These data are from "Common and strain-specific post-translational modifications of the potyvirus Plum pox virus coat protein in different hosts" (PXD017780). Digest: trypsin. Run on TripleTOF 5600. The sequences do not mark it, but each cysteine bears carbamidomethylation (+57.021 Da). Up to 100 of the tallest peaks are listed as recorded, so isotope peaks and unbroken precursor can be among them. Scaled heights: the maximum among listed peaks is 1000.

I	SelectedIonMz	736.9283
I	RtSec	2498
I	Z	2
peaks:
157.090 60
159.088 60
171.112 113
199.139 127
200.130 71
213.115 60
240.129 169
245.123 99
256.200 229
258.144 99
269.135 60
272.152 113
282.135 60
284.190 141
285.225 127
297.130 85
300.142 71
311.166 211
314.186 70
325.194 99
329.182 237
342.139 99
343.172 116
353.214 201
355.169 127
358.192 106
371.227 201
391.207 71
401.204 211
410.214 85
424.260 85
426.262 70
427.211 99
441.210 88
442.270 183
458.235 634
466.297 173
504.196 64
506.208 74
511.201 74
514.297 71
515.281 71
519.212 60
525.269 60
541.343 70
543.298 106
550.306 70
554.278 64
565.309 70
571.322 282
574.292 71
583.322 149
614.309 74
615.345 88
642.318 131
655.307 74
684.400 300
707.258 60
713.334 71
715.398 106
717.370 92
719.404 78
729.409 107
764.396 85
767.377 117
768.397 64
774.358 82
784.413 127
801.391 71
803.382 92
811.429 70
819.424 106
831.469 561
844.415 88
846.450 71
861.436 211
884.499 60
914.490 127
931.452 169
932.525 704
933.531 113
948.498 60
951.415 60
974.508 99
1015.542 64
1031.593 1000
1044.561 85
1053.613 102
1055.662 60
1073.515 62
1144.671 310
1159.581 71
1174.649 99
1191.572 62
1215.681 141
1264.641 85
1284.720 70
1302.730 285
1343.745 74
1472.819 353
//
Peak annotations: 458.235: y4, 571.322: y5 +L, 684.400: y6 +L, 831.469: y7 +F, 932.525: y8 +T, 1031.593: y9 +V, 1144.671: y10 +I, 1302.730: y12 +SA, 171.112: b2 +AV, 258.144: b3 +S, 329.182: b4 +A, 442.270: b5 +I, 541.343: b6 +V, 441.210: y4-17, 914.490: y8-18, 1284.720: y12-18, 311.166: b4-18, 424.260: b5-18, 371.227: internal VSAI, 933.531: y8 iso1
Peptide: AVSAIVTFLLGPER
Match confidence: 99%
Calculated mass: 1471.8399 Da | Mass error: +1.5 ppm | Share of listed intensity explained: 42% | Cleavages seen: 9 of 13 | Neutral mass: 1471.842 Da | Residues the ladder does not order: A1-V2, G11-R14